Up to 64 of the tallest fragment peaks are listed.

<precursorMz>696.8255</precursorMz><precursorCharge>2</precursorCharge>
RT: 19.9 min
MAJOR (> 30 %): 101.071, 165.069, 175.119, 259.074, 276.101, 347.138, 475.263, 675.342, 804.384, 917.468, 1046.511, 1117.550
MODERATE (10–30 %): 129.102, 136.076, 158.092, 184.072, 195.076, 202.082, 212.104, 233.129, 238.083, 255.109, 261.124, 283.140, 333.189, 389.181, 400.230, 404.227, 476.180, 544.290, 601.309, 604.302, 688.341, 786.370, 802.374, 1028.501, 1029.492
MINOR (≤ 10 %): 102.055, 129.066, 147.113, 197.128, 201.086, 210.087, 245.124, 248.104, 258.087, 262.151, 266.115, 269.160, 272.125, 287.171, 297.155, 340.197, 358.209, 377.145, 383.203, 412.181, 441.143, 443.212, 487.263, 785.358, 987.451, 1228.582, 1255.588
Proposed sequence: M[Oxidation]QAEIEAEAAASR
Estimated probability: 99%
Modified residues: oxidation on M1 | Monoisotopic mass: 1391.6351 Da | Mass error: +1.0 ppm | Share of listed intensity explained: 67% | Bonds covered: 11 of 12 | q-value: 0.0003 | Protein match: Uncharacterized protein (PTTT1_LOCUS18315, A0A8J9X1Q6) | Position in protein: 52-64 | Precursor neutral mass: 1391.636 Da | Residues the ladder does not order: M1-Q2
Marked peaks:
* 101.07 = immonium Q
* 102.06 = immonium E
* 158.09 = y1-NH3
* 175.12 = y1
* 201.09 = int(AE)
* 212.10 = b2-CH4SO
* 245.12 = y2-NH3
* 248.10 = a2
* 259.07 = b2-NH3
* 262.15 = y2
* 272.13 = int(AEA)
* 276.10 = b2
* 283.14 = b3-CH4SO
* 333.19 = y3
* 347.14 = b3
* 404.23 = y4
* 412.18 = b4-CH4SO
* 443.21 = int(AEIE)
* 475.26 = y5
* 476.18 = b4
* 604.30 = y6
* 675.34 = y7
* 786.37 = y8-H2O
* 804.38 = y8
* 917.47 = y9
* 1028.50 = y10-H2O
* 1029.49 = y10-NH3
* 1046.51 = y10
* 1117.55 = y11
* 1228.58 = y12-NH3

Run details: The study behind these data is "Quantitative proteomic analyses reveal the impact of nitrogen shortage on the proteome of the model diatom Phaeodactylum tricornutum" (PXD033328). The biological material was derived from Phaeodactylum tricornutum. Sample details: strain: Pt1 CCMP2561; material: cells; time: 7 days. Protease used: trypsin. Spectra from Q Exactive HF, fragmentation method HCD.